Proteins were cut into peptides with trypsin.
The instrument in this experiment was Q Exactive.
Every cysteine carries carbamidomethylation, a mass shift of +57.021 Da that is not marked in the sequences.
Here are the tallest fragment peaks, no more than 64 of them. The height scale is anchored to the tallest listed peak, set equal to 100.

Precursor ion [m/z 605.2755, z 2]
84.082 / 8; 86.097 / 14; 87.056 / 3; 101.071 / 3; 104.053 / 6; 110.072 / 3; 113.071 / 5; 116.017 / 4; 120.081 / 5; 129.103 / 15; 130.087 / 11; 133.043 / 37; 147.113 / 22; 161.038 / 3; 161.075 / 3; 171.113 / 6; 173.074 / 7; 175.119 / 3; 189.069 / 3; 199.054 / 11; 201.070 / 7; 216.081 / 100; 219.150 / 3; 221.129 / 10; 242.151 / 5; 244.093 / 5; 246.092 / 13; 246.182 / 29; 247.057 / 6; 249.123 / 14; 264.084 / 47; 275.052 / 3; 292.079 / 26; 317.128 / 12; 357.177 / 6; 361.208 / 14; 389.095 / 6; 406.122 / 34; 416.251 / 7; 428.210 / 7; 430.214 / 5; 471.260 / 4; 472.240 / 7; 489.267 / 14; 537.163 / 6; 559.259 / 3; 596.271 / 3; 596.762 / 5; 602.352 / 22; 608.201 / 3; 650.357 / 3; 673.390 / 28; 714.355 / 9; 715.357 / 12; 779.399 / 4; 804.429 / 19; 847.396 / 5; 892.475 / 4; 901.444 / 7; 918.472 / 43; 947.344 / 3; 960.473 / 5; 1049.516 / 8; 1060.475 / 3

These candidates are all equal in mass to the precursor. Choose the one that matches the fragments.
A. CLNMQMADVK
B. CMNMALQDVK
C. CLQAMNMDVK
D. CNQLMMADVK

B, peptide CMNMALQDVK. A count of matched b and y ions gives 4 for A, 13 for B, 4 for C and 4 for D.

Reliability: 0.99
Marked peaks: 84.082 (imm. K-NH3); 86.097 (imm. L/I); 87.056 (imm. N); 101.071 (imm. Q); 104.053 (imm. M); 129.103 (y1-H2O); 130.087 (y1-NH3); 133.043 (a1); 147.113 (y1); 242.151 (internal LQ); 244.093 (internal QD); 246.092 (internal MN); 246.182 (y2); 264.084 (a2); 292.079 (b2); 317.128 (internal NMA); 357.177 (internal LQD); 361.208 (y3); 389.095 (b3-NH3); 406.122 (b3); 428.210 (internal ALQD); 430.214 (internal NMAL); 471.260 (y4-H2O); 472.240 (y4-NH3); 489.267 (y4); 537.163 (b4); 596.271 (p-H2O^2); 596.762 (p-NH3^2); 602.352 (y5); 608.201 (b5); 673.390 (y6); 804.429 (y7); 901.444 (y8-NH3); 918.472 (y8); 947.344 (b8-NH3); 1049.516 (y9)